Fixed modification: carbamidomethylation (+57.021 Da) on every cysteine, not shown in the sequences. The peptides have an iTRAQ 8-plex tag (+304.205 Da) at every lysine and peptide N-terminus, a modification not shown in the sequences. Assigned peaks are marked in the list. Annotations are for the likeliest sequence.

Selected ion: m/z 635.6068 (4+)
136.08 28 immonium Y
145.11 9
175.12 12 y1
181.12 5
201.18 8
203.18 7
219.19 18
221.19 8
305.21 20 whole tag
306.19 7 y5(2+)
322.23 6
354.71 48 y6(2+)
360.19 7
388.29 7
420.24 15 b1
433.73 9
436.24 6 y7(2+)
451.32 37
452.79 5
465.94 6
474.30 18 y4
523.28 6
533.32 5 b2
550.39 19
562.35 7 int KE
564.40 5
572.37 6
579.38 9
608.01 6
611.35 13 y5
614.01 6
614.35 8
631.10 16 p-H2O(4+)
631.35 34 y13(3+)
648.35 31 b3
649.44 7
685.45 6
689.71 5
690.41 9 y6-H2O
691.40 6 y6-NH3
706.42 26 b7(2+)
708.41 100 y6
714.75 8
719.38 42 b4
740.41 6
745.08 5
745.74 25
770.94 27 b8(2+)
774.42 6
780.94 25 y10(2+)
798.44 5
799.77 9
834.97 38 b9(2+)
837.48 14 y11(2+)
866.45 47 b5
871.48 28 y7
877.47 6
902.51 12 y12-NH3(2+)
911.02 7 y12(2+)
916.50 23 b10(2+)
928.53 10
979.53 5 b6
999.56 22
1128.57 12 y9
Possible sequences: {"DLDAFIKEQYPHSVLR": 0.99}
PTMs: only the fixed ones
Elemental formula: C102[13C]14H183N29[15N]2O32
Calculated mass: 2538.4056 Da
Error: -2.9 ppm
Bond coverage: 13 of 15
Organism: Phaeodactylum tricornutum
Measured neutral mass: 2538.398 Da
Stretches of unproven order: S13-L15

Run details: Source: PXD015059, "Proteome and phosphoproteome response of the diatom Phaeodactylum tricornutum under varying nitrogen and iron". The sample derives from Phaeodactylum tricornutum. The sample: material: cells. For digestion, trypsin was used. The instrument used was LTQ Orbitrap Velos.